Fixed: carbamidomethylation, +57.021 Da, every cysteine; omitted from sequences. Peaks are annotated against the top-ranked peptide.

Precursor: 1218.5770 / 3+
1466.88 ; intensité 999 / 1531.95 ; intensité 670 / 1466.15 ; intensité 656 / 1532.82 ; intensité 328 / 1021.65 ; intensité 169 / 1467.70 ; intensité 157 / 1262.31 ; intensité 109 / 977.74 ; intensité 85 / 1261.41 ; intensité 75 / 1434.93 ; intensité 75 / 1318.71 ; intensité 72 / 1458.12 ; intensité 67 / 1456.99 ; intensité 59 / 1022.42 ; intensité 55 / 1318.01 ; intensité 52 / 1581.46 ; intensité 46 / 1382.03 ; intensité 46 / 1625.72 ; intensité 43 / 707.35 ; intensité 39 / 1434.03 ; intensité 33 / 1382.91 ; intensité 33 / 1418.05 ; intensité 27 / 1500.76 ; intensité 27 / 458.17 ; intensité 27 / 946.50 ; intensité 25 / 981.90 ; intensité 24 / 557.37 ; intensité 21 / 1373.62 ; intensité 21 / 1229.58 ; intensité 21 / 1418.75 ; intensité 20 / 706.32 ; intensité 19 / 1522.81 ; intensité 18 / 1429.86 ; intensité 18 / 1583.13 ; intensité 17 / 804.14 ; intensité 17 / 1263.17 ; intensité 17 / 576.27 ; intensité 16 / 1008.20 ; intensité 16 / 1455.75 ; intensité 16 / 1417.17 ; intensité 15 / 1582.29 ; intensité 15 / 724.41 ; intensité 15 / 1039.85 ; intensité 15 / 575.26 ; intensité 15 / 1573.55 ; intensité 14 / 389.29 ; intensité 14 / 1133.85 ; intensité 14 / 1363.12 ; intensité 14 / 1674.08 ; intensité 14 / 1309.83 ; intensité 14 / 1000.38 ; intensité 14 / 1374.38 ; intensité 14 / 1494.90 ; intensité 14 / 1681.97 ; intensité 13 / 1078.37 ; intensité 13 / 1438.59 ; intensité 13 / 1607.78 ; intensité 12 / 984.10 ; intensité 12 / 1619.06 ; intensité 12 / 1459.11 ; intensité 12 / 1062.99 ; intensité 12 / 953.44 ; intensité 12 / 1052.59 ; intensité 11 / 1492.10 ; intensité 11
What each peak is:
981.90 → y17 2+
1318.01 → y23 2+
1382.03 → y24 2+
1466.15 → y26 2+
977.74 → y26 3+
1021.65 → y27 3+
458.17 → y4-H2O
707.35 → b6-NH3
Best candidate: EYNSVMPAQILSDEDAANVLTYIYSM[Oxidation]WGNSKK, 0.90
PTMs: oxidation on M26
Elemental formula: C161H245N39O54S2
Calculated monoisotopic mass: 3652.7066 Da
Error: +0.7 ppm
Intensity explained: 24%
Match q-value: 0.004
Protein match: Copper-containing nitrite reductase (B9G79_06270, A0A1Z3N6X4)
Protein positions: 424-455

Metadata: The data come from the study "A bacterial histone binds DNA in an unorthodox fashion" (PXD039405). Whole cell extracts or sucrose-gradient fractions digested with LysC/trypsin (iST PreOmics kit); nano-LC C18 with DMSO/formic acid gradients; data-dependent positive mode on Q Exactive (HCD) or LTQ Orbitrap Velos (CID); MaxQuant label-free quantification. The sample: organism: Bdellovibrio bacteriovorus; material: cells; extract: sucrose gradient top fraction (soluble cytosolic proteins); method: LTQ Orbitrap Velos, CID, 120 min stepped gradient. The protease here was trypsin. Fragmentation used: CID. MS2 resolution: low (0.5 m/z tolerance).